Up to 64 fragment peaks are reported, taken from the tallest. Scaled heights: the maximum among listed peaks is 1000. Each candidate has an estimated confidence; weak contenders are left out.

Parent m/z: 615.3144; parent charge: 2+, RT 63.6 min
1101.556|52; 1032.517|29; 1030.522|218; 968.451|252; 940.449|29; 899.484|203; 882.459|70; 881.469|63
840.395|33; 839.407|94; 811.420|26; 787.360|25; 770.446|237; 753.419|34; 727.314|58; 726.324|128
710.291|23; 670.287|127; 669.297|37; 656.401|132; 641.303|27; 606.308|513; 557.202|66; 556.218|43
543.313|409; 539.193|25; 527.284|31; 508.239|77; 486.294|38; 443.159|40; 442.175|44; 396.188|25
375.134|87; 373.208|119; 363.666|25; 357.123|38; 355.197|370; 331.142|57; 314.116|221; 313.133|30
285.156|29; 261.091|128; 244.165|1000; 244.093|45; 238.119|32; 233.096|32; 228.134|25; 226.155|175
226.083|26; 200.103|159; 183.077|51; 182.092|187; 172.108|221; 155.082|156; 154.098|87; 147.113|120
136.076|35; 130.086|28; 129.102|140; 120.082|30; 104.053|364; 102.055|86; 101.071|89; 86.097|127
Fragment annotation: {"147.113": "y1+ +K", "244.165": "y2+ +P", "373.208": "y3+ +E", "486.294": "y4+ +I", "543.313": "y5+ +G", "656.401": "y6+ +L", "770.446": "y7+ +N", "899.484": "y8+ +E", "1030.522": "y9+ +M", "1101.556": "y10+ +A", "200.103": "b2+ +QA", "331.142": "b3+ +M", "129.102": "y1-H2O+", "130.086": "y1-NH3+", "226.155": "y2-H2O+", "355.197": "y3-H2O+", "753.419": "y7-NH3+", "881.469": "y8-H2O+", "882.459": "y8-NH3+", "182.092": "b2-H2O+", "183.077": "b2-NH3+", "313.133": "b3-H2O+", "314.116": "b3-NH3+", "442.175": "b4-H2O+", "443.159": "b4-NH3+", "556.218": "b5-H2O+", "557.202": "b5-NH3+", "669.297": "b6-H2O+", "670.287": "b6-NH3+", "726.324": "b7-H2O+", "727.314": "b7-NH3+", "839.407": "b8-H2O+", "840.395": "b8-NH3+", "968.451": "b9-H2O+", "101.071": "a1+", "172.108": "a2+", "606.308": "parent-H2O++", "226.083": "int EN-H2O", "228.134": "int NL", "233.096": "int ME-CO", "244.093": "int EN", "261.091": "int ME", "285.156": "int NLG", "357.123": "int MEN-H2O", "375.134": "int MEN", "86.097": "immonium L/I", "102.055": "immonium E", "104.053": "immonium M"}
Call: QAMENLGIEPK [0.99]
Molecular formula: C52H88N14O18S; Calculated mass: 1228.6122 Da; Precursor error: +1.7 ppm; Bond coverage: 10 of 10; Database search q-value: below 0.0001

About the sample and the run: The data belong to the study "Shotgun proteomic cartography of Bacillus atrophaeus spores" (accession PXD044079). Sample species: Bacillus atrophaeus ATCC 9372. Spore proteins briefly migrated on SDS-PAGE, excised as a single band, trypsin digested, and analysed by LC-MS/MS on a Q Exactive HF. Protease used: trypsin. Spectra were acquired on Q Exactive HF.